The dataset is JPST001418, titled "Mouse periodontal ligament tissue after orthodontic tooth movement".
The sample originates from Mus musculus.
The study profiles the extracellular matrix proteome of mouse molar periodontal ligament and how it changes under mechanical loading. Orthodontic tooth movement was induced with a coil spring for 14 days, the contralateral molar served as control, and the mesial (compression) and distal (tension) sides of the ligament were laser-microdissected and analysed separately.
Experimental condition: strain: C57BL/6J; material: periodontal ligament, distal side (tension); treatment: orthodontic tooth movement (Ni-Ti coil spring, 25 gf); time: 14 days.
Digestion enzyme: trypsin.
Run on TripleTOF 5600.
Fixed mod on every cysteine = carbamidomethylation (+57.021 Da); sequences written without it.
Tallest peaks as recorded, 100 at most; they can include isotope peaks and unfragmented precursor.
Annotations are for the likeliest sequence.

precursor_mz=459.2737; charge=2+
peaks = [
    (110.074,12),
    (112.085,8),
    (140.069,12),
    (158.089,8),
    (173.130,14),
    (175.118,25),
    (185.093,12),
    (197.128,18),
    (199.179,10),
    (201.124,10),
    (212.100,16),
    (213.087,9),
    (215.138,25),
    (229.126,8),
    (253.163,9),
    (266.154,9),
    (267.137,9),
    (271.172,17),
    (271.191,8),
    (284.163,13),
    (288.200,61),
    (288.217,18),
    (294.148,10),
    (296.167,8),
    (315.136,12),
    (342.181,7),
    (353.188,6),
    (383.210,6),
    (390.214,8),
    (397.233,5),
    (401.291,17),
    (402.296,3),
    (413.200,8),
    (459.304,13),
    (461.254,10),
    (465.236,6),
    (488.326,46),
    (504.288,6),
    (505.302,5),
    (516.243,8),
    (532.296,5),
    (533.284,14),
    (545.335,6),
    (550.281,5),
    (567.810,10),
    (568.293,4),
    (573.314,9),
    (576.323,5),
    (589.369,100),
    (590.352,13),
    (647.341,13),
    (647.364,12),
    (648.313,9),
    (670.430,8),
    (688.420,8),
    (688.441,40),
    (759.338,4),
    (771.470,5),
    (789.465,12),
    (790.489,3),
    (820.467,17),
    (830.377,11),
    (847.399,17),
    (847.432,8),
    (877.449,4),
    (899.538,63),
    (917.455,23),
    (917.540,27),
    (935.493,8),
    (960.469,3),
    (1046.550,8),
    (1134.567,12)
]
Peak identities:
y1 175.118
y2 288.200
y3 401.291
y4 488.326
y5 589.369
y6 688.441
y2-NH3 271.172
y6-H2O 670.430
y7-H2O 771.470
b2-H2O 212.100
b2-NH3 213.087
b4-NH3 413.200
y3 isotope 402.296
Ranking:
1. QTVTSLLR (near certain, 99%)
Chemical formula: C39H72N12O13; Backbone bonds with an ion: 6 of 7; Organism: Mus musculus; Precursor neutral mass: 916.533 Da; Order taken from the database: Q1-T2